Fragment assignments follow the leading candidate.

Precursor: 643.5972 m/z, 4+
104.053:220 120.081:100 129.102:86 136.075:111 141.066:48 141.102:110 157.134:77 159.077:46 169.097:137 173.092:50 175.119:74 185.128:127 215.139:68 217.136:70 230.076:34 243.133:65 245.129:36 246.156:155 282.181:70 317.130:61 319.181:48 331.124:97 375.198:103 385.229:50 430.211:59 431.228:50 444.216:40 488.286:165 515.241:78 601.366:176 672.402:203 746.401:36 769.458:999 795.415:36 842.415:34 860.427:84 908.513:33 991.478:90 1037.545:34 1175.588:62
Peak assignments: 175.119 = y1 +R | 246.156 = y2 +A | 375.198 = y3 +E | 488.286 = y4 +I | 601.366 = y5 +I | 672.402 = y6 +A | 769.458 = y7 +P | 385.229 = y7 2+ | 430.211 = b4 | 860.427 = b8 | 991.478 = b9 +M | 1175.588 = b11 +LA | 842.415 = b8-H2O | 141.102 = int. PA-CO | 157.134 = int. LA-CO | 169.097 = int. PA | 173.092 = int. AT | 185.128 = int. LA | 215.139 = int. IE-CO | 230.076 = int. DN | 243.133 = int. IE | 245.129 = int. PF | 282.181 = int. LPA | 317.130 = int. GMQ | 331.124 = int. TDN | 431.228 = int. PFSV | 104.053 = M immonium | 120.081 = F immonium
Shortlist:
- IGMQPFSVMLALATDNLPAIIEAR, 0.90
Chemical formula: C115H191N29O33S2 | Monoisotopic mass: 2570.3601 Da | Backbone bonds with an ion: 11 of 23 | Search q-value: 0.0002 | Protein: Uncharacterized HTH-type transcriptional regulator YcbG (ycbG, P42239) | Location: 85-108

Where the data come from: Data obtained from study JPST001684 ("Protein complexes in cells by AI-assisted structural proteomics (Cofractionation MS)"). Biological source: Bacillus subtilis subsp. subtilis str. 168. The digest was prepared with trypsin. Analysis was carried out on Q Exactive.